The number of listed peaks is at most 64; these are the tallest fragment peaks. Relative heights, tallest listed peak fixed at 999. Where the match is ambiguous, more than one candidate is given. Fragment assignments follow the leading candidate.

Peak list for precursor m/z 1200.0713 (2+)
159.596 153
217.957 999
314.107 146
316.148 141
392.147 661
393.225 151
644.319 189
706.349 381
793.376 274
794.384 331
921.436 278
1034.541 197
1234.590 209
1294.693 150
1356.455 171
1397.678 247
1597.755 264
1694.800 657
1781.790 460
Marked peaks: 393.225 y3, 706.349 y6, 793.376 y7, 921.436 y8, 1034.541 y9, 1234.590 y11, 1397.678 y12, 1597.755 y14, 1694.800 y15, 392.147 b3
Peptide call: FEDLLSPAEYEALQSPSEAFR 99%
PTMs: none
Intensity explained: 55%
Bonds covered: 10 of 20
Source protein: DNA-directed RNA polymerase I subunit RPA49 (POLR1E, Q9GZS1)
Measured neutral mass: 2398.128 Da
Order not shown by the fragments: F1-D3, L4-S6, A8-E9, E11-A12, P16-E18, A19-R21

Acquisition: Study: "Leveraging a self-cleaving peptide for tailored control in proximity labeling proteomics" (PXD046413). Sample source (organism): Homo sapiens. Sample conditions: material: cells; extract: streptavidin pull-down of biotinylated proteins. Digestion: trypsin. MS used: Q Exactive HF. Fragment peaks have been charge-reduced to 1+ wherever their charge could be determined.